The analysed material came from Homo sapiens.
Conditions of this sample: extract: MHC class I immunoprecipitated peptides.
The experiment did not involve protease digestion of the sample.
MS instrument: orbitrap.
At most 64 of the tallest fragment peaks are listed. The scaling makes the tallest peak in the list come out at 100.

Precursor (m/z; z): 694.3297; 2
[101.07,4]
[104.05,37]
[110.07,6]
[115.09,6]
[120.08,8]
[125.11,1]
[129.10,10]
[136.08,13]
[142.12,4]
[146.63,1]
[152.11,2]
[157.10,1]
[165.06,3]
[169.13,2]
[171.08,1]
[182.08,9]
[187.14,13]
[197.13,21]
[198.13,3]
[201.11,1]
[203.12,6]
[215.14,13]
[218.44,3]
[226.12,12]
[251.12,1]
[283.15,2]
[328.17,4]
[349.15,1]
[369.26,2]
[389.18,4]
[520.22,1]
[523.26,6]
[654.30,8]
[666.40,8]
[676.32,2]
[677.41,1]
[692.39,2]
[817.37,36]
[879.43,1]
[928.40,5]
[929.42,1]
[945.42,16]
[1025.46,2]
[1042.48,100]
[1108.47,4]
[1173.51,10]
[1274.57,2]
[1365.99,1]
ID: LTMPQYMRQGY (99%)
Elemental formula: C61H94N16O17S2
Precursor mass error: +1.7 ppm
Intensity explained: 77%
Cleavages seen: 8 of 10
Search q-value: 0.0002
From protein: Histone acetyltransferase KAT7 (KAT7, O95251)
Residues: 476-486
Protein's organism: Homo sapiens
Fragment ions: 101.07 imm Q, 104.05 imm M, 136.08 imm Y, 182.08 y1, 187.14 a2, 197.13 b2-H2O, 198.13 internal PQ-CO, 215.14 b2, 226.12 internal PQ, 328.17 b3-H2O, 349.15 y3-H2O, 389.18 internal PQY, 520.22 internal MPQY, 523.26 y4, 654.30 y5, 817.37 y6, 928.40 y7-NH3, 945.42 y7, 1025.46 y8-NH3, 1042.48 y8, 1274.57 y10